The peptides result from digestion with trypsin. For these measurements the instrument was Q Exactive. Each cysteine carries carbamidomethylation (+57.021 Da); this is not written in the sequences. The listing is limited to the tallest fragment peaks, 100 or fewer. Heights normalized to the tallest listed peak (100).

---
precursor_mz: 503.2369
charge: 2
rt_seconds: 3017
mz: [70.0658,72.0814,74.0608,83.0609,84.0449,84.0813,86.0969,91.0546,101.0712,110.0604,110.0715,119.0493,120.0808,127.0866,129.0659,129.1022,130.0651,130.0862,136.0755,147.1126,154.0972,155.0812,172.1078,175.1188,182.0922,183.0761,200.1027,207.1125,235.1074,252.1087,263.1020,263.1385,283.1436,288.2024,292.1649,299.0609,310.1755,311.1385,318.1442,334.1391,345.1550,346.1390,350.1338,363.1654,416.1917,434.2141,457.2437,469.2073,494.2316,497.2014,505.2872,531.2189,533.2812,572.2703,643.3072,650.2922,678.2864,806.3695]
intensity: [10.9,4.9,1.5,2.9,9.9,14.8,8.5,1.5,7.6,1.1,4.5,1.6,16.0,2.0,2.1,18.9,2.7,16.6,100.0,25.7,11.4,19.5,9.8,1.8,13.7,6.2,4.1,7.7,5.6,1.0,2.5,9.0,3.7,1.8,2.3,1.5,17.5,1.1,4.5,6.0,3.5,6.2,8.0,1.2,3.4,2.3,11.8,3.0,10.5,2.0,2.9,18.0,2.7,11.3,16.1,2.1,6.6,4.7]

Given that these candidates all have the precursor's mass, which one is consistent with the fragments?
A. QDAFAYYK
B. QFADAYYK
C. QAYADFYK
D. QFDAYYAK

C, sequence QAYADFYK.

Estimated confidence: confident, 99%
Fragment annotation: {"imm. Q-NH3": 84.0449, "imm. K-NH3": 84.0813, "a1+": 101.0712, "imm. F": 120.0808, "y1-H2O+": 129.1022, "y1-NH3+": 130.0862, "imm. Y": 136.0755, "y1+": 147.1126, "a2+": 172.1078, "b2-H2O+": 182.0922, "b2-NH3+": 183.0761, "b2+": 200.1027, "internal-AY-CO": 207.1125, "internal-AY": 235.1074, "internal-DF": 263.1020, "internal-FY-CO": 283.1436, "y2-H2O+": 292.1649, "y2+": 310.1755, "internal-FY": 311.1385, "internal-ADF": 334.1391, "b3-H2O+": 345.1550, "b3-NH3+": 346.1390, "internal-YAD": 350.1338, "b3+": 363.1654, "b4-H2O+": 416.1917, "y3+": 457.2437, "precursor-H2O++": 494.2316, "internal-YADF": 497.2014, "b5-H2O+": 531.2189, "y4+": 572.2703, "y5+": 643.3072, "b6-H2O+": 678.2864, "y6+": 806.3695}